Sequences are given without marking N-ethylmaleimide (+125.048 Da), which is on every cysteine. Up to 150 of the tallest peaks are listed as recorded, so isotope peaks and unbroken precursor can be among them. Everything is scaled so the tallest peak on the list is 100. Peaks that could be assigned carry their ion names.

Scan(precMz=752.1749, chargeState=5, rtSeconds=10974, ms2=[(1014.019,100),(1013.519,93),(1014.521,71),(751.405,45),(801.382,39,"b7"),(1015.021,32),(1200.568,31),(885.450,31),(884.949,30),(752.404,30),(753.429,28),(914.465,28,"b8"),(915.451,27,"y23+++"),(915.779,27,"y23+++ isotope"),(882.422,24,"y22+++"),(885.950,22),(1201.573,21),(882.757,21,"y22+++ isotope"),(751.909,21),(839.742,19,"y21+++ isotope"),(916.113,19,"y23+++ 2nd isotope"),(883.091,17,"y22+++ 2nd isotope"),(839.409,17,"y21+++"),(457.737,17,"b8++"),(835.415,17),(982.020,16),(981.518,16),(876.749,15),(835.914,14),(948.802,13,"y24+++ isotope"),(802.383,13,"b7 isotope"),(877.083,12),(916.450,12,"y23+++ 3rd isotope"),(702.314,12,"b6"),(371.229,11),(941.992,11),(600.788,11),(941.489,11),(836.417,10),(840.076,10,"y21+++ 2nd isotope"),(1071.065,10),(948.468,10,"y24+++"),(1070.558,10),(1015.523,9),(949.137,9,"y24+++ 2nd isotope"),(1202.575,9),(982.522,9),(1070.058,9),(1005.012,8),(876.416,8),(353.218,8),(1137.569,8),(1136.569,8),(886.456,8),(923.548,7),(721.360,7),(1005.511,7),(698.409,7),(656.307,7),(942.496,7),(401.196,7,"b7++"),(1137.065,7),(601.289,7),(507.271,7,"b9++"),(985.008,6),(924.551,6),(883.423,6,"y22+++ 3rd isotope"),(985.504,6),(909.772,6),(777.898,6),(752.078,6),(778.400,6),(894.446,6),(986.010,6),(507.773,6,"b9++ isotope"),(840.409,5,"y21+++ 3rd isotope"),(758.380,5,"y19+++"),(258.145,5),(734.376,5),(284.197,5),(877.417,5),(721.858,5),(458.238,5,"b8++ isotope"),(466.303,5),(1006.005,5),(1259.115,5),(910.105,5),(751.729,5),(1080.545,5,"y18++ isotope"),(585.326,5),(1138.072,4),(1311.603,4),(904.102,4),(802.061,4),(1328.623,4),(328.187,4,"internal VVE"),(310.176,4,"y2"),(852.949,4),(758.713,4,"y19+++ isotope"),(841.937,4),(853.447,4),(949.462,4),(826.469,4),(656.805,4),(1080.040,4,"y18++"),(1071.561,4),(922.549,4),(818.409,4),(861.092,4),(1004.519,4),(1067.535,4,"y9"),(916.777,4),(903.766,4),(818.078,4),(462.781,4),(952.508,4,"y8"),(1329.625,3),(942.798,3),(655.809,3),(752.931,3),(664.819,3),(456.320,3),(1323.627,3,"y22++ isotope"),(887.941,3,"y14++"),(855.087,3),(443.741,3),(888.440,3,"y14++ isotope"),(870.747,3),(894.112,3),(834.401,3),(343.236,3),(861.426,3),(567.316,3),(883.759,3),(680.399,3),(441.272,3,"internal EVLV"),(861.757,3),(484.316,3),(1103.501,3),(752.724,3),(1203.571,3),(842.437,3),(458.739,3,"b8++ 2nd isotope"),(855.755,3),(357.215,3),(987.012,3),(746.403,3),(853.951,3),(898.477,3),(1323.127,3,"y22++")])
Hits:
- M(+15.99)AKPEEVLVVENENGEVVREFM(+15.99)KDTNSINLYK | 90%
Monoisotopic mass: 3755.8386 Da; Error: -0.1 ppm; Matched intensity: 27%; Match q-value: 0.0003; Taxon: Drosophila melanogaster; Residues the ladder does not order: M1-E6, N12-E13, G15-V18, R19-K23, T25-L30, Y31-K32
Another precursor seems to contribute: IIGSIVDLLQPSHQM(+15.99)LNETK (3+), giving b3 (284.197), b4 (371.229), b5 (484.316), b7 (698.409), y10 (1200.568), y11 (1328.623)

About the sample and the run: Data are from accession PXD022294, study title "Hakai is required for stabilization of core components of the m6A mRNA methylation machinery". Species sampled: Drosophila melanogaster. Recorded for this sample: strain: S2R+; material: cells; genotype: control knockdown (lacZ dsRNA). Digestion enzyme: trypsin. Data were collected with HCD fragmentation on Q Exactive Plus.